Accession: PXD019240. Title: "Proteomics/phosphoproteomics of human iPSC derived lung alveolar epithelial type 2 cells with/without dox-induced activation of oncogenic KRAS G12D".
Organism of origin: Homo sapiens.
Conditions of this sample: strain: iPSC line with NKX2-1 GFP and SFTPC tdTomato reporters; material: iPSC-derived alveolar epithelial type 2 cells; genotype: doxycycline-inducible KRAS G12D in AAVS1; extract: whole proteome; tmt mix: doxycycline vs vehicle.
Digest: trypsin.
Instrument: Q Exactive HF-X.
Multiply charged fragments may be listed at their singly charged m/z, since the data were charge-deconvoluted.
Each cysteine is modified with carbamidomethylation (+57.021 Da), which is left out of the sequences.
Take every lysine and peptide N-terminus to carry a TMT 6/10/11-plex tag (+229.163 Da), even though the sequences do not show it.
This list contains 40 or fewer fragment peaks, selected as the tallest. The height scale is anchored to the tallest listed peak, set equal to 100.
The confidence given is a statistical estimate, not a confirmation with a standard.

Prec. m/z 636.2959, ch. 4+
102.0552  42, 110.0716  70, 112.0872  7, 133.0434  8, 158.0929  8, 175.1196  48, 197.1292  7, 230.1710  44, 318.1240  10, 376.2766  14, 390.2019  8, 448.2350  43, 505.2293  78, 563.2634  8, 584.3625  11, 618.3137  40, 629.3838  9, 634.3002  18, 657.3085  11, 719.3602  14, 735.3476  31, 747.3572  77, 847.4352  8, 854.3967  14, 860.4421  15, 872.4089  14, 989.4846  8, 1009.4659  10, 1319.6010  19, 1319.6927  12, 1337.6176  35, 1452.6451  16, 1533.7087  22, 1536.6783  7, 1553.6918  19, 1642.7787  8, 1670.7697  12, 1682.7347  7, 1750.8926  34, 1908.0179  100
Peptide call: CDLELETN(+0.98)GRDHHTADLCR [99%]
Monoisotopic mass: 2541.1539 Da
Intensity explained: 79%
From protein: Protein-glutamine gamma-glutamyltransferase 2 (TGM2, P21980)
Residues the ladder does not order: G9-D11, L17-C18
Ion assignments: b2 at 505.2293, b4 at 747.3572, imm H at 110.0716, y1 at 175.1196, whole tag at 230.1710, y3 at 448.2350, imm E at 102.0552, b3 at 618.3137, y11 at 1337.6176, y6 at 735.3476, b11 at 1533.7087, y11-H2O at 1319.6010, y13 at 1553.6918, y5 at 634.3002, y12 at 1452.6451, b5 at 860.4421, y7-H2O at 854.3967, y7 at 872.4089, a4 at 719.3602, b12 at 1670.7697, y2-NH3 at 318.1240, y8 at 1009.4659, imm C(cam) at 133.0434, y4 at 563.2634, b1 at 390.2019, y1-NH3 at 158.0929, a12 at 1642.7787, b6 at 989.4846, y13-NH3 at 1536.6783, imm R-NH3 at 112.0872, y14 at 1682.7347